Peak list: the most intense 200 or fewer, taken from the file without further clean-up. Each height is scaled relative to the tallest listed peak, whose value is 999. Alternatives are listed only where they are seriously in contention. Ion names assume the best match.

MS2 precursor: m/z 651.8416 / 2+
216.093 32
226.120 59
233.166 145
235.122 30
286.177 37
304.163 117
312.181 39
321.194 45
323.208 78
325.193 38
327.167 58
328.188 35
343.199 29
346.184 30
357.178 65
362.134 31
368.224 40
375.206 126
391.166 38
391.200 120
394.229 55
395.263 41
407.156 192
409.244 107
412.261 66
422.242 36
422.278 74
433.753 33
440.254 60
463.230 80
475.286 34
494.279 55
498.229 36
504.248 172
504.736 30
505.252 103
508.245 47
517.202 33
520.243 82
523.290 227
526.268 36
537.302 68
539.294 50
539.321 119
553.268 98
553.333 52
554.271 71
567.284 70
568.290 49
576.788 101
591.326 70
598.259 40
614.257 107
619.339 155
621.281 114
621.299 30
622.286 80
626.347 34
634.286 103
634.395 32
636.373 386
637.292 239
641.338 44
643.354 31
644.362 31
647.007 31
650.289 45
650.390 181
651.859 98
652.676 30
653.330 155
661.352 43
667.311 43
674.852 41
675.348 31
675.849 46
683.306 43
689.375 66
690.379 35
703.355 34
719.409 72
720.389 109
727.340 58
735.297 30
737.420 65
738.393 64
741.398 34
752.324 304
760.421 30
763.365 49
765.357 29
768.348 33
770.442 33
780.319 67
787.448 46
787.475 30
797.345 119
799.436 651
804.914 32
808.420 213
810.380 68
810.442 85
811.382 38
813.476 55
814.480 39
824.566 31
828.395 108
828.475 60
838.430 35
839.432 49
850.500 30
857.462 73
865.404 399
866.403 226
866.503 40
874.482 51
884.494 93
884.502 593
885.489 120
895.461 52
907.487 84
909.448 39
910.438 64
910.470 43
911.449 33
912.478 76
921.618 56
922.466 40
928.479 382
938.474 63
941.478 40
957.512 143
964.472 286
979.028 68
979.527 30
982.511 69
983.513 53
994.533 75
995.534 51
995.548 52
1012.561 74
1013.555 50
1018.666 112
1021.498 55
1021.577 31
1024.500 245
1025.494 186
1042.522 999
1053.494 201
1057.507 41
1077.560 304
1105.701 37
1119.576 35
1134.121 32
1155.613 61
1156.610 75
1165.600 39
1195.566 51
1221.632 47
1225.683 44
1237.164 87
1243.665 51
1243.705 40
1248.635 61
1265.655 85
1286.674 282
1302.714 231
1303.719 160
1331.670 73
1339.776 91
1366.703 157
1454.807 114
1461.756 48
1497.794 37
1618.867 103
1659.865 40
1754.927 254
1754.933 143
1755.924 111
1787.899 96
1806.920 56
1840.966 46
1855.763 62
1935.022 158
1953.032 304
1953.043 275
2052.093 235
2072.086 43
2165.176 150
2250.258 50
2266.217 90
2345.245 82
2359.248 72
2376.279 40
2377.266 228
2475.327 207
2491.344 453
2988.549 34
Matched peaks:
- a2, 233.166
- int LNE, 357.178
- b3, 375.206
- int YLN, 391.200
- int NEY, 407.156
- y3, 409.244
- b4, 504.248
- b4 isotope, 505.252
- int LNEY, 520.243
- y4, 523.290
- y5-NH3, 619.339
- y5, 636.373
- b5, 667.311
- b6-NH3, 763.365
- y6, 799.436
- y7-H2O, 910.470
- y7, 928.479
- y8-H2O, 1024.500
- y8, 1042.522
- b8, 1057.507
- y9, 1155.613
- y9 isotope, 1156.610
Best candidate: FLNEYLNYVK (confident)
Modified residues: none | Molecular formula: C63H91N13O17 | Error: +2.3 ppm | Matched intensity: 23% | Backbone bonds with an ion: 8 of 9 | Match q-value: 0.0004 | Neutral mass: 1301.669 Da | Order not shown by the fragments: V9-K10

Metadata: The material is from Adineta vaga. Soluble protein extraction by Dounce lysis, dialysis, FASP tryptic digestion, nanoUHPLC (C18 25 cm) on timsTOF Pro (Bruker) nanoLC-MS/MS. Recorded for this sample: material: whole animal soluble protein extract. The digest was prepared with trypsin. Instrument: timsTOF Pro.